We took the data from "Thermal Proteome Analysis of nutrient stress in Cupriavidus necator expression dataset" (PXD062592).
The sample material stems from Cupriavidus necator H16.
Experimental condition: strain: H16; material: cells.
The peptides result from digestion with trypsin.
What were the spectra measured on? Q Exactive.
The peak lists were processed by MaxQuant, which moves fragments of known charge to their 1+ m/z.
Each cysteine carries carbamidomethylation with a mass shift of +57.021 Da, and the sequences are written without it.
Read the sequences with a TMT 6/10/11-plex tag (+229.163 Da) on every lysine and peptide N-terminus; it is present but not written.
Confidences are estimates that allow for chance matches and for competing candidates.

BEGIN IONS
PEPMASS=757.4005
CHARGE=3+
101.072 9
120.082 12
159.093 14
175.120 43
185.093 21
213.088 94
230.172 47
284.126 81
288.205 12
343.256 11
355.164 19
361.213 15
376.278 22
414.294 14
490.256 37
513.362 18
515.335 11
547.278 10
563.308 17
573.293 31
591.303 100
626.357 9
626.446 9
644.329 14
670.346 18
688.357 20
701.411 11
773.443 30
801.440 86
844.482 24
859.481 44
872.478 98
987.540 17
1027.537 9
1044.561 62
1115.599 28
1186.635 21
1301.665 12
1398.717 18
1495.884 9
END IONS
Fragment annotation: [(591.303, "b3"), (872.478, "b6"), (213.088, "internal PD"), (801.440, "b5"), (284.126, "internal APD"), (1044.561, "y9"), (230.172, "intact tag"), (859.481, "y7"), (175.120, "y1"), (490.256, "b2"), (573.293, "b3-H2O"), (773.443, "a5"), (1115.599, "y10"), (844.482, "a6"), (1186.635, "y11"), (185.093, "internal PD-CO"), (688.357, "b4"), (355.164, "internal APDA"), (1398.717, "y13"), (670.346, "b4-H2O"), (987.540, "y8"), (563.308, "a3"), (361.213, "b1"), (159.093, "immonium W"), (288.205, "y2"), (1301.665, "y12"), (515.335, "y4"), (701.411, "y5"), (101.072, "immonium Q"), (1027.537, "y9-NH3")]
Peptide matches:
* METPIAPDAAGQTGWNLLR (very high, 99%)
Mods: only the fixed ones; Mass error: +3.0 ppm; Matched intensity: 89%; Measured neutral mass: 2269.180 Da; Stretches of unproven order: T13-G14, N16-L17